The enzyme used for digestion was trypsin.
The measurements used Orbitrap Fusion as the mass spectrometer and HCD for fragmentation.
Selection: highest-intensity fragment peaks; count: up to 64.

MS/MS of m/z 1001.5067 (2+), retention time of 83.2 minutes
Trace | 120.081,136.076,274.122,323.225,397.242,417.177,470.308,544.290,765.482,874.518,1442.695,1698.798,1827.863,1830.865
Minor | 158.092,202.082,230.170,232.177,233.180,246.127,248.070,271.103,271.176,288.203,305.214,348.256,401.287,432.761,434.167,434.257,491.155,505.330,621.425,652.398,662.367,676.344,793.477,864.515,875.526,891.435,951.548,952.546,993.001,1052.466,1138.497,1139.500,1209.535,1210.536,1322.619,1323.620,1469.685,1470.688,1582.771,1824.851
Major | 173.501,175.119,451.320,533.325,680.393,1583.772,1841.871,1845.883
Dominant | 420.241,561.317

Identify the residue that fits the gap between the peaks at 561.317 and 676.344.
The step is 115.027; aspartate (D) has residue mass 115.027 and matches it.

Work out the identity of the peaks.
175.119 -> y1 | 288.203 -> y2 | 401.287 -> y3 | 561.317 -> y4 | 676.344 -> y5 | 891.435 -> y7 | 1138.497 -> y9 | 1209.535 -> y10 | 1322.619 -> y11 | 1469.685 -> y12 | 1582.771 -> y13 | 420.241 -> b1 | 533.325 -> b2 | 680.393 -> b3 | 793.477 -> b4 | 864.515 -> b5 | 951.548 -> b6 | 158.092 -> y1-NH3 | 271.176 -> y2-NH3 | 544.290 -> y4-NH3 | 505.330 -> a2 | 652.398 -> a3 | 765.482 -> a4 | 993.001 -> precursor-NH3^2+ | 246.127 -> C[Carbamidomethyl]L-CO internal | 248.070 -> SC[Carbamidomethyl] internal | 274.122 -> C[Carbamidomethyl]L internal | 491.155 -> C[Carbamidomethyl]SQD internal | 120.081 -> immonium F | 305.214 -> tag ion | 952.546 -> b6 M+1 | 1139.500 -> y9 M+1 | 1210.536 -> y10 M+1

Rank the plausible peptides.
[TMTpro]-DLFLASC[Carbamidomethyl]SQDC[Carbamidomethyl]LIR
Match confidence: firm, 99%
Could also be: none

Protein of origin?
Elongator complex protein 2 (Elp2, Q496Z0), residues 221 to 234.

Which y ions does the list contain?
y1, y2, y3, y4, y5, y7, y9, y10, y11, y12 and y13.